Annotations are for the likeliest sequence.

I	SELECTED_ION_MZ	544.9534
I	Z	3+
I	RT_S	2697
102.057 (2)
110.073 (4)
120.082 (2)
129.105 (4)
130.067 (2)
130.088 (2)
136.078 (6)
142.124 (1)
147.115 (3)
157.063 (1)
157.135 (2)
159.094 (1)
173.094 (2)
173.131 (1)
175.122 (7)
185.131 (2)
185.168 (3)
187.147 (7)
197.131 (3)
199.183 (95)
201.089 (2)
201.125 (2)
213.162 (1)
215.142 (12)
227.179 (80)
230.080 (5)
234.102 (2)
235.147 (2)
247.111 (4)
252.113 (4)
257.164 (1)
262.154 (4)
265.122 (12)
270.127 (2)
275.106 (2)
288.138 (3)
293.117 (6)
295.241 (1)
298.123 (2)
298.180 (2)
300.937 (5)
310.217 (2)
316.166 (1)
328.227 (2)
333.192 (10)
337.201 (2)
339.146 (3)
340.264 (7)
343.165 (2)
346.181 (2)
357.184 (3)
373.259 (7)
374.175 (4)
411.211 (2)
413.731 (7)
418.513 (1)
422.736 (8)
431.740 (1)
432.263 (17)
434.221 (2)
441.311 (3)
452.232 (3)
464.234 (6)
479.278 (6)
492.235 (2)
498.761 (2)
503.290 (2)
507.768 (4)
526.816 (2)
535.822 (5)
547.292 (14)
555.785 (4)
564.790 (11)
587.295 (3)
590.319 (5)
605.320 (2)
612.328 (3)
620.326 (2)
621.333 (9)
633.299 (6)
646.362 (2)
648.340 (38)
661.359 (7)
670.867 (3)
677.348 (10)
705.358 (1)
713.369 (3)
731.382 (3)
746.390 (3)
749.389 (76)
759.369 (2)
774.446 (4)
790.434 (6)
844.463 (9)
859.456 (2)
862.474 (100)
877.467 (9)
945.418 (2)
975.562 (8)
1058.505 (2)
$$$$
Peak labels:
a(1)	102.057
imm. H	110.073
imm. Y	136.078
y(1)	175.122
y(2)	262.154
a(2)	265.122
b(2)-H2O	275.106
b(2)	293.117
y(3)-NH3	316.166
y(3)	333.192
b(3)-H2O	374.175
y(4)	464.234
y(10)-H2O 2+	498.761
y(10) 2+	507.768
y(12)-H2O 2+	555.785
y(12) 2+	564.790
y(13)-H2O 2+	612.328
y(6)	620.326
y(13) 2+	621.333
y(14) 2+	670.867
y(7)	677.348
y(8)	790.434
y(9)-H2O	859.456
y(9)	877.467
ID: EYVIGGHSLGGVMASR 0.99
Formula: C70H113N21O22S; Monoisotopic mass: 1631.8090 Da; Matched intensity: 17%; Protein: Alpha/beta hydrolase (MX635_04590, A0AAW8R780); Organism: Carnobacterium divergens; Precursor neutral mass: 1631.838 Da
Another precursor seems to contribute: LLLTTDVASR (2+, m/z 544.83): b(2) 227.179, b(3) 340.264, y(4) 432.263, b(4) 441.311, y(5) 547.292, y(6) 648.340, y(7) 749.389, y(8) 862.474, y(9) 975.562

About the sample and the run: Sample details: material: bacterial cells; medium: meat simulation medium; time: exponential growth phase. Enzyme: trypsin. The measurements used Q Exactive HF-X as the mass spectrometer and HCD for fragmentation.